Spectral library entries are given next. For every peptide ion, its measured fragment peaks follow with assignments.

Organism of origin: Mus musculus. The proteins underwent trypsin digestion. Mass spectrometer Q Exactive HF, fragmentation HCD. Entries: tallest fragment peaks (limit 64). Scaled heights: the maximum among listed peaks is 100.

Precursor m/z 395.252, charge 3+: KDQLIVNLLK
110.071	4	?
120.081	11	?
129.102	29	y1-H2O
130.086	14	y1-NH3
147.113	32	y1
175.119	8	?
185.165	5	?
187.144	7	y3++
195.112	4	?
197.165	16	?
199.180	8	internal-LI-CO
200.139	16	internal-NL-CO
201.123	6	?
212.140	5	?
214.119	55	internal-VN
221.128	5	?
226.118	12	b2-H2O
227.139	4	?
227.175	4	internal-LI
228.134	23	internal-NL
229.142	8	?
242.150	5	internal-QL
242.186	6	y2-H2O
244.093	17	internal-DQ
244.129	36	b2
249.123	4	?
260.197	44	y2
277.118	4	?
282.181	5	?
285.684	8	?
327.202	64	internal-IVN
337.151	5	?
339.202	4	?
341.218	13	internal-NLL
354.177	13	b3-H2O
355.161	15	b3-NH3
357.177	22	internal-DQL
357.213	15	?
372.188	39	b3
373.281	21	y3
412.291	5	?
440.250	4	?
440.286	9	internal-LIVN
450.234	9	?
452.285	4	?
457.277	18	a4
467.261	28	b4-H2O
468.242	24	b4-NH3
470.296	16	y4-NH3
485.272	96	b4
487.323	53	y4
496.299	5	?
569.364	5	y5-NH3
570.361	12	a5
580.346	5	b5-H2O
581.328	6	b5-NH3
586.392	100	y5
595.367	5	?
598.355	33	b5
676.326	5	?
694.435	4	?
697.427	4	b6
699.476	13	y6
823.477	4	?
Est. probability: 99%